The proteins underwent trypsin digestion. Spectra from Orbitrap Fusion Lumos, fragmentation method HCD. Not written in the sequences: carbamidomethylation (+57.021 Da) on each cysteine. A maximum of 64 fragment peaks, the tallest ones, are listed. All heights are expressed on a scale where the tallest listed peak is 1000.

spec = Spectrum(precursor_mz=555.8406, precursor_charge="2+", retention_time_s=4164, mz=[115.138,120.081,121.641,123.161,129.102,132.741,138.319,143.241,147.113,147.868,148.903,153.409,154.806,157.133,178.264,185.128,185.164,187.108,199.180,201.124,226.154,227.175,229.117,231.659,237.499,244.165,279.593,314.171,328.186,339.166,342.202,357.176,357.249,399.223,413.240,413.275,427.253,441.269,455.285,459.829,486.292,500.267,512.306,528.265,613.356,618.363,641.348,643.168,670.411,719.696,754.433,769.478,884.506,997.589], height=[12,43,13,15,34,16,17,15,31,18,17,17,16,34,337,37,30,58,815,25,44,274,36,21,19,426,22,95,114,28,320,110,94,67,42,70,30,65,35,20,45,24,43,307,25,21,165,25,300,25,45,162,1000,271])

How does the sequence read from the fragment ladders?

The precursor, m/z 555.8406 with charge state 2+, has neutral mass 1109.667 Da.

The y series goes from the C-terminus, and its starting value is water plus a proton (19.018):
y1 147.113: +128.095 = K
y2 244.165: +97.052 = P
y3 357.249: +113.084 = L/I
y4 486.292: +129.043 = E
y6 670.411: +184.119 = perhaps A + L/I (order unknown)
y7 769.478: +99.067 = V
y8 884.506: +115.028 = D
y9 997.589: +113.083 = L/I
The gap from the last y ion to the whole peptide (MH+) is 113.08, which corresponds to L/I

b series, reading in from the N-terminus, initial value a proton (1.007):
b2 227.175: +226.168 = a gap consistent with L/I + L/I
b3 342.202: +115.027 = D
b4 441.269: +99.067 = V
b(n) 754.433: +313.164 = a stretch that the mass alone does not identify
Interval from the last b ion to the full peptide (MH+ less H2O): 338.23 = a stretch that the mass alone does not identify

So far the sequence reads LLDV<gap 184.119>ELPK, with masses in place of the unread parts. L = Leu or Ile.

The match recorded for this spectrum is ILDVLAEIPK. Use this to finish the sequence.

- LA: calculated 184.121, observed 184.119
Calculated mass 1109.670 Da; observed 1109.667 Da.

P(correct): 0.99
Peak annotations: [(129.102, "y1-H2O"), (147.113, "y1"), (157.133, "internal LA-CO"), (185.128, "internal LA"), (199.180, "a2"), (201.124, "internal LD-CO"), (226.154, "y2-H2O"), (227.175, "b2"), (229.117, "internal LD"), (244.165, "y2"), (314.171, "internal LAE"), (328.186, "internal LDV"), (342.202, "b3"), (357.249, "y3"), (399.223, "internal DVLA"), (413.240, "internal VLAE"), (413.275, "a4"), (427.253, "internal LAEI"), (441.269, "b4"), (486.292, "y4"), (670.411, "y6"), (754.433, "b7"), (769.478, "y7"), (884.506, "y8"), (997.589, "y9")]